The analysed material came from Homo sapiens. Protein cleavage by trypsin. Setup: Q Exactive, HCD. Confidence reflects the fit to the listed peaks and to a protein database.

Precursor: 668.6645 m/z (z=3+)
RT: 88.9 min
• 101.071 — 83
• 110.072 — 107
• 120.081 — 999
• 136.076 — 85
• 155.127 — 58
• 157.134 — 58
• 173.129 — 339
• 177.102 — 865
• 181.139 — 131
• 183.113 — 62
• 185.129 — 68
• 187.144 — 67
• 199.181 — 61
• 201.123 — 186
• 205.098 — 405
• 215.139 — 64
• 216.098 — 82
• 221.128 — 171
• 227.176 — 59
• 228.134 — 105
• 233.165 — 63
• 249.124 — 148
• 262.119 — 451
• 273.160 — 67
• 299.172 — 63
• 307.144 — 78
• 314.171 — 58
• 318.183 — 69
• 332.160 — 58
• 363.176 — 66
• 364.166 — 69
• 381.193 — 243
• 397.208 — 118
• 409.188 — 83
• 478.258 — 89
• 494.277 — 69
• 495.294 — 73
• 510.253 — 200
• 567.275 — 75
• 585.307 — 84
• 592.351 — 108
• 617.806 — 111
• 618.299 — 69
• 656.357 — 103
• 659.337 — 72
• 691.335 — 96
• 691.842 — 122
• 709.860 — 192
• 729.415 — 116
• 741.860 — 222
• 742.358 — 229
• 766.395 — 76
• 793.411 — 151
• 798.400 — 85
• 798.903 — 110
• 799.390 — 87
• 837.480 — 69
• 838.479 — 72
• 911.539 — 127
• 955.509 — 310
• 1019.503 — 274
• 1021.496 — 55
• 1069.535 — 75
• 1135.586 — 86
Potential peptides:
* GFGFITFTNPEHASVAM[+15.9949]R[+6.0201] | 99%
Mods: oxidation on M17 and a heavy SILAC label on R18 | Precursor error: +2.5 ppm | Protein: RNA-binding protein 3 (RBM3, P98179) | Protein positions: 48-65 | Species: Homo sapiens | Order not shown by the fragments: G1-F2, P10-E11, S14-M17
Fragment assignments:
110.07	H immonium
120.08	F immonium
177.10	a2
181.14	y1
187.14	int. IT-CO
205.10	b2
215.14	int. IT
216.10	int. TN
221.13	int. TF-CO
249.12	int. TF
262.12	b3
318.18	int. GFI
381.19	a4
397.21	y7²⁺
409.19	b4
478.26	y9-CH4SO²⁺
510.25	y9²⁺
567.28	y10²⁺
585.31	y5
592.35	y6-CH4SO
617.81	y11²⁺
656.36	y6
659.34	y12-CH4SO²⁺
691.34	y12²⁺
691.84	y12²⁺ 13C
709.86	y13-CH4SO²⁺
729.42	y7-CH4SO
741.86	y13²⁺
742.36	y13²⁺ 13C
793.41	y7
798.40	y14²⁺
798.90	y14²⁺ 13C
955.51	y9-CH4SO
1019.50	y9